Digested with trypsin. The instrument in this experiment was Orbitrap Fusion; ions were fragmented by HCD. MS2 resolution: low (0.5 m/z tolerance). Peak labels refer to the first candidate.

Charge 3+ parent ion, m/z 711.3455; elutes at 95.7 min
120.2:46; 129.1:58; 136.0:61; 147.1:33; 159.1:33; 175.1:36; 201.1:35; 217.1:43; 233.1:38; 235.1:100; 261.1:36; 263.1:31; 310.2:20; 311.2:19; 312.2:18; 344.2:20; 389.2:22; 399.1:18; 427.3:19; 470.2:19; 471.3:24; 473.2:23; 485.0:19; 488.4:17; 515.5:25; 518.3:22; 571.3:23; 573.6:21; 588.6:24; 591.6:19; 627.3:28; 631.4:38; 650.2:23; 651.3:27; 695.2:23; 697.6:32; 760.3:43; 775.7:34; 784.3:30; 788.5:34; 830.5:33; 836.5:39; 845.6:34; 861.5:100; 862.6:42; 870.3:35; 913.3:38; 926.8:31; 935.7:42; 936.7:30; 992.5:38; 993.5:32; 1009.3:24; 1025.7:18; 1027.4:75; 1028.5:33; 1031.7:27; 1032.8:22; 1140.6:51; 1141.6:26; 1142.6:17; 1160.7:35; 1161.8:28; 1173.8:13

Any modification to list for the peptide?
Nope.

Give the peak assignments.
| m/z | ion |
|---|---|
| 147.1 | y1 |
| 389.2 | y3 |
| 518.3 | y4 |
| 631.4 | y5 |
| 760.3 | y6 |
| 861.5 | y7 |
| 992.5 | y8 |
| 935.7 | y16²⁺ |
| 1009.3 | y17²⁺ |
| 263.1 | b2 |
| 784.3 | b7 |
| 913.3 | b8 |
| 1027.4 | b9 |
| 1140.6 | b10 |
| 129.1 | y1-H2O |
| 473.2 | b4-H2O |
| 627.3 | b11-H2O²⁺ |
| 235.1 | a2 |
| 120.2 | immonium F |
| 862.6 | y7 isotope |
| 1028.5 | b9 isotope |
| 1141.6 | b10 isotope |

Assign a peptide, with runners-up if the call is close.
DFIDGHVENLMTELEIEK - 99%